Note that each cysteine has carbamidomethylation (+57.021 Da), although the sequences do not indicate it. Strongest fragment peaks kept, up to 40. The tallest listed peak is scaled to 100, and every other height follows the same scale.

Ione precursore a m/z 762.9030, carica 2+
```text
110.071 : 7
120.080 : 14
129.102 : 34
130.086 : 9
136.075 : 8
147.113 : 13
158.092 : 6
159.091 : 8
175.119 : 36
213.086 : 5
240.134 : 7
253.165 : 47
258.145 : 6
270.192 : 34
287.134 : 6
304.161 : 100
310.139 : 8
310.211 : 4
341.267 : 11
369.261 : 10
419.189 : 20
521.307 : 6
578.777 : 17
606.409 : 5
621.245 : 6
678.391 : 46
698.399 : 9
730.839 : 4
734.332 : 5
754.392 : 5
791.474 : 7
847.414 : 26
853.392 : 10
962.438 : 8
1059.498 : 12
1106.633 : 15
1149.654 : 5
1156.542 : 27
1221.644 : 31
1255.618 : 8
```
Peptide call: IRVPPDILSDDER - 99%
Modifications: none
Elemental formula: C65H109N19O23
Calculated monoisotopic mass: 1523.7944 Da
Error: -1.9 ppm
Bonds covered: 10 of 12
Neutral mass: 1523.791 Da
Residues the ladder does not order: I1-R2, S9-D10
Fragment ions:
```text
110.071 : 7 "unknown"
120.080 : 14 "unknown"
129.102 : 34 "unknown"
130.086 : 9 "unknown"
136.075 : 8 "unknown"
147.113 : 13 "unknown"
158.092 : 6 "y1-NH3"
159.091 : 8 "unknown"
175.119 : 36 "y1"
213.086 : 5 "int(PD)"
240.134 : 7 "unknown"
253.165 : 47 "b2-NH3"
258.145 : 6 "unknown"
270.192 : 34 "b2"
287.134 : 6 "y2-NH3"
304.161 : 100 "y2"
310.139 : 8 "int(PPD)"
310.211 : 4 "unknown"
341.267 : 11 "a3"
369.261 : 10 "b3"
419.189 : 20 "y3"
521.307 : 6 "unknown"
578.777 : 17 "y10++"
606.409 : 5 "unknown"
621.245 : 6 "y5"
678.391 : 46 "b6"
698.399 : 9 "unknown"
730.839 : 4 "unknown"
734.332 : 5 "y6"
754.392 : 5 "parent-NH3++"
791.474 : 7 "b7"
847.414 : 26 "y7"
853.392 : 10 "unknown"
962.438 : 8 "y8"
1059.498 : 12 "y9"
1106.633 : 15 "unknown"
1149.654 : 5 "unknown"
1156.542 : 27 "y10"
1221.644 : 31 "b11"
1255.618 : 8 "y11"
```

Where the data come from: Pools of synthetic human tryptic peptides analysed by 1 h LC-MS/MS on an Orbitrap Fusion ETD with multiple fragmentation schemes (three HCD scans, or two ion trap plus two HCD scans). Experimental condition: run type: standard. Frag. method: HCD. The sample consists of synthetic peptides.